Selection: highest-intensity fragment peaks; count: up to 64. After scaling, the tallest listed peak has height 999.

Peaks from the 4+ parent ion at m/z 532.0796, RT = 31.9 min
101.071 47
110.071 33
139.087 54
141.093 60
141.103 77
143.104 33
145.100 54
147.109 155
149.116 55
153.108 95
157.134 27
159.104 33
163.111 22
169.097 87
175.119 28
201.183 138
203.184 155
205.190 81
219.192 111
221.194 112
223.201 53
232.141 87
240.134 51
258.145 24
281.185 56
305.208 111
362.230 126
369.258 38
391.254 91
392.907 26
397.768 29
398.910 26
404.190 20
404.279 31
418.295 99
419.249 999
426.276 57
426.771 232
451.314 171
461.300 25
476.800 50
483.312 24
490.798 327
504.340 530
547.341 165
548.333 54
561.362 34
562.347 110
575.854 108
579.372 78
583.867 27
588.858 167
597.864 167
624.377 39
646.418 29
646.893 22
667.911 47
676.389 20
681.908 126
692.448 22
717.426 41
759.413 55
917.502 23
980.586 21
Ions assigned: 451.314 y1 +K[iTRAQ8plex] | 579.372 y2 +Q | 692.448 y3 +I | 362.230 b1 +[iTRAQ8plex]-G | 397.768 b2++ +K[iTRAQ8plex] | 426.276 b3++ +G | 980.586 b4 +E | 490.798 b4++ | 547.341 b5++ +I | 597.864 b6++ +T | 681.908 b8++ +PA | 717.426 b9++ +A | 561.362 y2-H2O | 562.347 y2-NH3 | 588.858 b6-H2O++ | 240.134 PAA internal | 101.071 imm(Q) | 305.208 intact tag
Match: [iTRAQ8plex]-GK[iTRAQ8plex]GEITPAAIQK[iTRAQ8plex] [99%]
Modified residues: an iTRAQ 8-plex tag on the N-terminus, an iTRAQ 8-plex tag on K2 and an iTRAQ 8-plex tag on K12; Formula: C74[13C]21H165N24[15N]3O26; Calculated mass: 2124.3035 Da; Mass error: -6.7 ppm; Share of listed intensity explained: 30%; Backbone bonds with an ion: 10 of 11; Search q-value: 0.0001; Protein match: SS18 N-terminal domain-containing protein (A0A8C2RL66); Stretches of unproven order: P7-A8

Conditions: Sample origin: Capra hircus. Experimental condition: strain: Anhui white goat; material: ovary; itraq mix: prepubertal and pubertal ovaries. Proteins were cut into peptides with trypsin. Acquired on Q Exactive HF.